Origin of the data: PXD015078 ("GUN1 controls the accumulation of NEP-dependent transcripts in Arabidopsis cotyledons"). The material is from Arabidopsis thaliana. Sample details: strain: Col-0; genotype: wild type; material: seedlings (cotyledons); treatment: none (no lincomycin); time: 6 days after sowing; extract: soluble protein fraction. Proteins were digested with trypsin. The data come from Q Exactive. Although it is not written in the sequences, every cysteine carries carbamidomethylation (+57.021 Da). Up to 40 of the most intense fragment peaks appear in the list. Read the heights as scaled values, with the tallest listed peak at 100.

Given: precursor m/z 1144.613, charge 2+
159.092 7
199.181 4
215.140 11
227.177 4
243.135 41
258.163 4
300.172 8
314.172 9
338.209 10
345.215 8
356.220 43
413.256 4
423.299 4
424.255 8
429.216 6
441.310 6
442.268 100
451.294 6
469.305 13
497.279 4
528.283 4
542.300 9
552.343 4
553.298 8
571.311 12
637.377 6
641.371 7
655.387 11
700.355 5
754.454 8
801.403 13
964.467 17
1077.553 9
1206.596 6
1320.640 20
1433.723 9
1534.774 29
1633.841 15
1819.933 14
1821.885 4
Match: ELLIWVTINEIYTEEPPTK
Probability: 99%
Mods: none; Calculated mass: 2287.1988 Da; Explained intensity: 89%; Backbone bonds with an ion: 15 of 18; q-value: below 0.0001; Order not shown by the fragments: E1-L2, P17-K19
Peak assignments:
159.092 7 immonium W
199.181 4 internal LL-28
215.140 11 a_2
227.177 4 internal LL
243.135 41 b_2
258.163 4 ?
300.172 8 internal IW
314.172 9 ?
338.209 10 b_3-18
345.215 8 y_3
356.220 43 b_3
413.256 4 internal LIW
423.299 4 ?
424.255 8 y_4-18
429.216 6 ?
441.310 6 a_4
442.268 100 y_4
451.294 6 b_4-18
469.305 13 b_4
497.279 4 ?
528.283 4 ?
542.300 9 ?
552.343 4 ?
553.298 8 y_5-18
571.311 12 y_5
637.377 6 b_5-18
641.371 7 ?
655.387 11 b_5
700.355 5 y_6
754.454 8 b_6
801.403 13 y_7
964.467 17 y_8
1077.553 9 y_9
1206.596 6 y_10
1320.640 20 y_11
1433.723 9 y_12
1534.774 29 y_13
1633.841 15 y_14
1819.933 14 y_15
1821.885 4 ?